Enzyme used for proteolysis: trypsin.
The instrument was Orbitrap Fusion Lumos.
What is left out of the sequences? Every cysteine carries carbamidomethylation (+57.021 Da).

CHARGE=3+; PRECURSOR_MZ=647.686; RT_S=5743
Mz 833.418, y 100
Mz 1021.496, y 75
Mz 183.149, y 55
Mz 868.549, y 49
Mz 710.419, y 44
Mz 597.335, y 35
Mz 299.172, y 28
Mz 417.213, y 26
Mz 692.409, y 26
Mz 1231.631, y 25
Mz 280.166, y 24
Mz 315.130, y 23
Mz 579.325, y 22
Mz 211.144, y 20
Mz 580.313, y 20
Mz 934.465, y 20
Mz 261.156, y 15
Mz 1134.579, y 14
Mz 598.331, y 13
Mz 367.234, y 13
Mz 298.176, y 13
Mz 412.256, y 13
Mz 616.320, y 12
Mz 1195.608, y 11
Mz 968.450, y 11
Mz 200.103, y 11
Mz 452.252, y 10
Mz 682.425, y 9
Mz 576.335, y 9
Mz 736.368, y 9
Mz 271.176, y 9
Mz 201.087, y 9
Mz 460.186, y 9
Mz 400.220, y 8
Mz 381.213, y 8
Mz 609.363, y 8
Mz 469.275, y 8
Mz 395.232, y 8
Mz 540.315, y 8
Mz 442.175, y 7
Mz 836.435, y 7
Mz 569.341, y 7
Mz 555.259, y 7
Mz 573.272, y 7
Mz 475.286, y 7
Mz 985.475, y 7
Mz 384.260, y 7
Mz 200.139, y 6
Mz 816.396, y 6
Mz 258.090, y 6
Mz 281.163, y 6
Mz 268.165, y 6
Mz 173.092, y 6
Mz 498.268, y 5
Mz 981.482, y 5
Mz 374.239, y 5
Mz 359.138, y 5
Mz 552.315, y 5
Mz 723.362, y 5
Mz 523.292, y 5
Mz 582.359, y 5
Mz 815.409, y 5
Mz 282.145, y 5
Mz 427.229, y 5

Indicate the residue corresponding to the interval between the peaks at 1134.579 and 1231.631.
The difference is 97.052, which corresponds to proline (P), residue mass 97.053.

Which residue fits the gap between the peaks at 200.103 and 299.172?
For a gap of 99.069, the match is valine (V), with residue mass 99.068.

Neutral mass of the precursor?
1940.036 Da = 3 × (m/z − 1.00728).

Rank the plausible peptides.
#1 QAVLGAGLPISTPCTTINK (prob. 0.99)

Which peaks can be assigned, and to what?
183.149 (int LP-CO), 200.103 (b2+), 211.144 (int LP), 258.090 (int PC), 261.156 (y2+), 268.165 (int GLP), 271.176 (a3+), 280.166 (int PIS-H2O), 281.163 (b3-H2O+), 282.145 (b3-NH3+), 298.176 (int PIS), 299.172 (b3+), 359.138 (int TPC), 374.239 (y3+), 384.260 (a4+), 395.232 (b4-NH3+), 412.256 (b4+), 417.213 (y7++), 452.252 (b5-NH3+), 460.186 (int TPCT), 469.275 (b5+), 475.286 (y4+), 523.292 (b6-NH3+), 540.315 (b6+), 569.341 (a7+), 573.272 (int PCTTI), 576.335 (y5+), 579.325 (b7-H2O+), 580.313 (b7-NH3+), 597.335 (b7+), 616.320 (y11++), 682.425 (a8+), 692.409 (b8-H2O+), 710.419 (b8+), 736.368 (y6+), 815.409 (y7-H2O+), 816.396 (y7-NH3+), 833.418 (y7+), 934.465 (y8+), 1021.496 (y9+), 1134.579 (y10+), 1231.631 (y11+)